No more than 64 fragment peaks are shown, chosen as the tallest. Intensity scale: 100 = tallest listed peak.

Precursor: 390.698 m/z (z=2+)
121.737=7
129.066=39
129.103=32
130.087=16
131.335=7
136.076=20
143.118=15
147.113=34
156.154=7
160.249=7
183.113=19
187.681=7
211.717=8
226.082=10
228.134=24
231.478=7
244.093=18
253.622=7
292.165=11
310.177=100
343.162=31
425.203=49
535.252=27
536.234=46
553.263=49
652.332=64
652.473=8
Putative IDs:
1) GAVQDYK [high]
Theoretical neutral mass: 779.3814 Da
Measured neutral mass: 779.381 Da
Order not fixed by the main ion series: G1-A2
Peak identities: 129.066: b2; 129.103: y1-H2O; 130.087: y1-NH3; 136.076: imm. Y; 147.113: y1; 228.134: b3; 244.093: int. QD; 292.165: y2-H2O; 310.177: y2; 343.162: int. VQD; 425.203: y3; 535.252: y4-H2O; 536.234: y4-NH3; 553.263: y4; 652.332: y5

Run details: organism=Trichoplusia ni. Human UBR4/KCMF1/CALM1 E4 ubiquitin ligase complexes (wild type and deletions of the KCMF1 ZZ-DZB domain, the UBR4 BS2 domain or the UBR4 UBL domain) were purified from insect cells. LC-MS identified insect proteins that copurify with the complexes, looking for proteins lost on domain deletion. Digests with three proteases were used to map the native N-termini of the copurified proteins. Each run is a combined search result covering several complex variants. Recorded for this sample: strain: High Five cells; material: purified recombinant human UBR4/KCMF1/CALM1 complex with copurified insect proteins; extract: HisTrap affinity and size-exclusion purification. The digestion used Asp-N. Acquired on Orbitrap Exploris 480 with HCD.